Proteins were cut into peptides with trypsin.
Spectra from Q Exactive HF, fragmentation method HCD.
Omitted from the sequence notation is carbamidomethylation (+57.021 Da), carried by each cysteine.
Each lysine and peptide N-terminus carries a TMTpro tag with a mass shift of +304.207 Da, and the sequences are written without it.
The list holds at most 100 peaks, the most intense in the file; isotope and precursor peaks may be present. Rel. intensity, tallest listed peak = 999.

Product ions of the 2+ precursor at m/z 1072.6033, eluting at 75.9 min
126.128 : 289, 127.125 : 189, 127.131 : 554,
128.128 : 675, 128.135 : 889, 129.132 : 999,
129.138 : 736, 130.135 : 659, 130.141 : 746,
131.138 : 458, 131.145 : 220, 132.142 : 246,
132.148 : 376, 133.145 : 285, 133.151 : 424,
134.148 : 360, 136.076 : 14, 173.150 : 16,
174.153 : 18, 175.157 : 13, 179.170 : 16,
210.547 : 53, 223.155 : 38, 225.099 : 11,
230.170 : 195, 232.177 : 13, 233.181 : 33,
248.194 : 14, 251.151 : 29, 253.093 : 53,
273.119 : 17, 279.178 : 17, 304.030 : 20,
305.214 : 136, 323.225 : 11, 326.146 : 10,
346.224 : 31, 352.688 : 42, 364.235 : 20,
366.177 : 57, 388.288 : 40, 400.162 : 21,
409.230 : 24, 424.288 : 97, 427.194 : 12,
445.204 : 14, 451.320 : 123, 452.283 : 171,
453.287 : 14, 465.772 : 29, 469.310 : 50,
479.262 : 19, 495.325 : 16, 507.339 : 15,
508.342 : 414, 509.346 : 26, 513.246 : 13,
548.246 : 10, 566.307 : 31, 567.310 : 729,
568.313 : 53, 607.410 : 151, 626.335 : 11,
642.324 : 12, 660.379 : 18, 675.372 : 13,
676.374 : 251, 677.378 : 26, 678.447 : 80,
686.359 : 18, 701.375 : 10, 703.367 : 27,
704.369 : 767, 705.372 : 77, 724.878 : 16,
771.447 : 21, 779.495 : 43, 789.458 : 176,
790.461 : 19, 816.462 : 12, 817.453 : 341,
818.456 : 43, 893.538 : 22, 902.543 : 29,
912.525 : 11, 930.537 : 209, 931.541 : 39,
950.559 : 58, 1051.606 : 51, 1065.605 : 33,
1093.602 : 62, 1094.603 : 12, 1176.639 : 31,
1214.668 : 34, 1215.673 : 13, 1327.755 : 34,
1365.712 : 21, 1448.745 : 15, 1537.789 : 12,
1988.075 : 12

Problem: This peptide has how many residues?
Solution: It contains 14 residues.

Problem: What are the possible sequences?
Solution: FDHILYTGNTAVGK (confidence 99%)

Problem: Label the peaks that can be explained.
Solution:
* 126.128 = reporter
* 127.125 = reporter
* 127.131 = reporter
* 128.128 = reporter
* 128.135 = reporter
* 129.132 = reporter
* 129.138 = reporter
* 130.135 = reporter
* 130.141 = reporter
* 131.138 = reporter
* 131.145 = reporter
* 132.142 = reporter
* 132.148 = reporter
* 133.145 = reporter
* 133.151 = reporter
* 134.148 = reporter
* 136.076 = imm(Y)
* 223.155 = internal-HI-CO
* 225.099 = internal-DH-CO
* 251.151 = internal-HI
* 253.093 = internal-DH
* 273.119 = internal-TGN
* 305.214 = tag ion
* 364.235 = internal-HIL
* 366.177 = internal-DHI
* 424.288 = a1+
* 451.320 = y1+
* 452.283 = b1+
* 453.287 = b1+ M+1
* 479.262 = internal-DHIL
* 508.342 = y2+
* 509.346 = y2+ M+1
* 567.310 = b2+
* 568.313 = b2+ M+1
* 607.410 = y3+
* 626.335 = b8++
* 676.374 = a3+
* 677.378 = a3+ M+1
* 678.447 = y4+
* 686.359 = b3-H2O+
* 704.369 = b3+
* 705.372 = b3+ M+1
* 724.878 = b10-H2O++
* 779.495 = y5+
* 789.458 = y12++
* 817.453 = b4+
* 818.456 = b4+ M+1
* 893.538 = y6+
* 902.543 = a5+
* 912.525 = b5-H2O+
* 930.537 = b5+
* 931.541 = b5+ M+1
* 950.559 = y7+
* 1051.606 = y8+
* 1065.605 = a6+
* 1093.602 = b6+
* 1094.603 = b6+ M+1
* 1176.639 = b7-H2O+
* 1214.668 = y9+
* 1215.673 = y9+ M+1
* 1327.755 = y10+
* 1365.712 = b9+
* 1448.745 = b10-H2O+
* 1537.789 = b11+

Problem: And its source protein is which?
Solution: Aldehyde dehydrogenase family 3 member A2 (Aldh3a2, P30839), residues 178 to 191.